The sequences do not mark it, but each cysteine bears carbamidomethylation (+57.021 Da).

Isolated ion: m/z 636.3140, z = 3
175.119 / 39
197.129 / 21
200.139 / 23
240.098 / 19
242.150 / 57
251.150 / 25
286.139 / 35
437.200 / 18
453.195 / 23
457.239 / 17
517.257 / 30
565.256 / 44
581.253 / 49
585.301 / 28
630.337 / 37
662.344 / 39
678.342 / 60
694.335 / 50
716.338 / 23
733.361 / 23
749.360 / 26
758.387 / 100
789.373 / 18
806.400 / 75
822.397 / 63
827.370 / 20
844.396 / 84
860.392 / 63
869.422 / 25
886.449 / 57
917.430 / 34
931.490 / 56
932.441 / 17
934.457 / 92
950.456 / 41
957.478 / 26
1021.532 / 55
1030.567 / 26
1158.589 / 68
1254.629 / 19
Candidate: AKEQQMQIQQLQM(+15.99)MR - 0.55; alternatively AKEQQMQIQQLQMM(+15.99)R - 0.45
Too few site-determining ions to place the modification firmly.
Marked peaks for the first candidate:
y(1)	175.119
b(2)	200.139
y(3)	453.195
b(4)	457.239
y(4)-CH4SO	517.257
y(4)	581.253
b(5)	585.301
y(5)-CH4SO	630.337
y(5)	694.335
b(6)	716.338
y(6)	822.397
b(7)-NH3	827.370
b(7)	844.396
y(7)	950.456
b(8)	957.478

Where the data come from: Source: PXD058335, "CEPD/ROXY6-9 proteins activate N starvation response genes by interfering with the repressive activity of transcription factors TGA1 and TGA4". The biological material was derived from Arabidopsis thaliana. Proximity labeling (TurboID) was used to identify proteins near the glutaredoxin-like protein ROXY9/CEPD in Arabidopsis roots, to understand how CEPDs activate nitrogen starvation response genes through TGA1/TGA4 transcription factors. Roots from UBQ10:HA2-TurboID-ROXY9 lines (cepd quadruple mutant background) and a UBQ10:HA2-TurboID control line, grown under full-nutrition or full-to-low nitrogen transfer regimes, were biotin-labeled in 4 independent experiments. Sample details: strain: Col-0; material: root; treatment: biotin 150 µM, 1 h; extract: streptavidin pull-down of biotinylated proteins. Digestion: trypsin. MS instrument: Q Exactive HF. Fragments with a clear isotope pattern were recalculated as singly charged ions.